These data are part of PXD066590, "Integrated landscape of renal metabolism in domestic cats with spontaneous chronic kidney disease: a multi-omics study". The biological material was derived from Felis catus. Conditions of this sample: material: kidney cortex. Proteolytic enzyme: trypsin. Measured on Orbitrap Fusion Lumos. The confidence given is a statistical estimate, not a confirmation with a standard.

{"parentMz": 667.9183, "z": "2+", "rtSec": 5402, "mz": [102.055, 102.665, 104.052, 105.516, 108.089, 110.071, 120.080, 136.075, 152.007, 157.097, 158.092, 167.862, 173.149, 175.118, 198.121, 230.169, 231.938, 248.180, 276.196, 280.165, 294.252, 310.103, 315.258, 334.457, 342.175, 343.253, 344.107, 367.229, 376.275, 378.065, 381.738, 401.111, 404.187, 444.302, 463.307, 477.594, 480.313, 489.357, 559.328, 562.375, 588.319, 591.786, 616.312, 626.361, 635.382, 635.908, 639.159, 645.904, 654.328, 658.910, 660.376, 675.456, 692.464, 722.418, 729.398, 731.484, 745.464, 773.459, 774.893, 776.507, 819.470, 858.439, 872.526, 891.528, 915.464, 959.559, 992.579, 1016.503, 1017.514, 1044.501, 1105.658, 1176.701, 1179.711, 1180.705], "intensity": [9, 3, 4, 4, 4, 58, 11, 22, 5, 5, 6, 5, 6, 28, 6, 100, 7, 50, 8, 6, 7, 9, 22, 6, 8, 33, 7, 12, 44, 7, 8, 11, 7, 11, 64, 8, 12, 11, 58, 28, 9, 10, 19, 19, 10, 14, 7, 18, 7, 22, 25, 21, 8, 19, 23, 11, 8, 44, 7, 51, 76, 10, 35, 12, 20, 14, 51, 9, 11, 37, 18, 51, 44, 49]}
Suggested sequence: (tmt)-LTDTLVSK(tmt) (confidence 99%)
Modifications: a TMT 6/10/11-plex tag on the N-terminus and a TMT 6/10/11-plex tag on K8
Chemical formula: C54[13C]8H109N11[15N]2O18
Theoretical neutral mass: 1333.8223 Da
Precursor error: -0.2 ppm
Share of listed intensity explained: 43%
Bond coverage: 7 of 7
Protein match: Ribosome receptor lysine/proline rich domain-containing protein (KTN1, A0ABI7YP03)
Residues: 536-543
Organism: Felis catus
Explained peaks:
whole tag	230.169
a1	315.258
b1	343.253
y1	376.275
b2	444.302
y2	463.307
b3	559.328
y3	562.375
prec-H2O²⁺	658.910
b4	660.376
y4	675.456
a5	745.464
b5	773.459
y5	776.507
b6	872.526
y6	891.528
b7	959.559
y7	992.579